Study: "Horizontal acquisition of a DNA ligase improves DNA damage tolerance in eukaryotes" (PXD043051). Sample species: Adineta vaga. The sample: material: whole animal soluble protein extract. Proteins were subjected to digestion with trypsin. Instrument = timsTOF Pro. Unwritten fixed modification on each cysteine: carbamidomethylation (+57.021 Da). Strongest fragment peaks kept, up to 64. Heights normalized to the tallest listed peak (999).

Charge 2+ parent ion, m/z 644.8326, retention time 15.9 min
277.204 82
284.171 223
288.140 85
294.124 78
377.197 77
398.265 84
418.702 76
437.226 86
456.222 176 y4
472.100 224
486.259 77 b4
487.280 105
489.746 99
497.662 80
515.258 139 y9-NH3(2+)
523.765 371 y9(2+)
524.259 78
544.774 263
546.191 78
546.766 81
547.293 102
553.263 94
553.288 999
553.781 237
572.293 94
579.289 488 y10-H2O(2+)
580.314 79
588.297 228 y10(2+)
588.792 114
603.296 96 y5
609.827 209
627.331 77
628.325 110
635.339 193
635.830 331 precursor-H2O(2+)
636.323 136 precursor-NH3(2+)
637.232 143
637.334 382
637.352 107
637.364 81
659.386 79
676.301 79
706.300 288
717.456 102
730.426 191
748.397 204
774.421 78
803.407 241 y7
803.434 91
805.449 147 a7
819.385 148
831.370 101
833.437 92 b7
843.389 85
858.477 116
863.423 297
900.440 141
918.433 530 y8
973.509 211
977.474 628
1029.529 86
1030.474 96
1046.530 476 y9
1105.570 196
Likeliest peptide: IEKDSLFHDGK - 99%
Modifications: none | Calculated mass: 1287.6459 Da | Cleavages seen: 6 of 10 | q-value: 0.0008 | Order taken from the database: S5-L6, H8-K11